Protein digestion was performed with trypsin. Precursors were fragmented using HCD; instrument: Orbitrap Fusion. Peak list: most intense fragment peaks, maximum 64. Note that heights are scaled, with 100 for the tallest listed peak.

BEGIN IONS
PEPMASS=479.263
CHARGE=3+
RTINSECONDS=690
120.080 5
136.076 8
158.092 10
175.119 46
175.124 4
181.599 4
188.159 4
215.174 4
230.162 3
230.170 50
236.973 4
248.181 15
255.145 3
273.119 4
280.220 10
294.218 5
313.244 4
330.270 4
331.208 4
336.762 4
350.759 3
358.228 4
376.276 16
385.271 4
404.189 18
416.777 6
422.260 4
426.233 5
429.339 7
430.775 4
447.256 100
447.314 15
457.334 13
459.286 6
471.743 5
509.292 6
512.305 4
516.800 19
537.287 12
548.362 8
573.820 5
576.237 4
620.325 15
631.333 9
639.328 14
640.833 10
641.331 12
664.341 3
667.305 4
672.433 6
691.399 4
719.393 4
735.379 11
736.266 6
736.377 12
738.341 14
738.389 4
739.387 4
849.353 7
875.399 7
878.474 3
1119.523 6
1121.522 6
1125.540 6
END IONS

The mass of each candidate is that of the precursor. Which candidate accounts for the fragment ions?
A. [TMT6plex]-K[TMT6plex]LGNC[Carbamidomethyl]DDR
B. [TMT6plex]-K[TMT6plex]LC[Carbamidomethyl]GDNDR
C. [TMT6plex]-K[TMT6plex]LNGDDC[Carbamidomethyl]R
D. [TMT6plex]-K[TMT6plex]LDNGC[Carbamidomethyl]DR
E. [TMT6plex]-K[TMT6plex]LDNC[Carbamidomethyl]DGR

Option B. b and y ion matches: 7 for A, 12 for B, 6 for C, 7 for D and 6 for E.

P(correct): 0.99
Fragment assignments:
y1-NH3 158.092
y1 175.119
tag ion 230.170
y2-NH3 273.119
b1²⁺ 294.218
b2²⁺ 350.759
y3 404.189
b3-NH3²⁺ 422.260
b3²⁺ 430.775
b4²⁺ 459.286
b5²⁺ 516.800
b6²⁺ 573.820
y5 576.237
b7²⁺ 631.333
y6 736.266
y7 849.353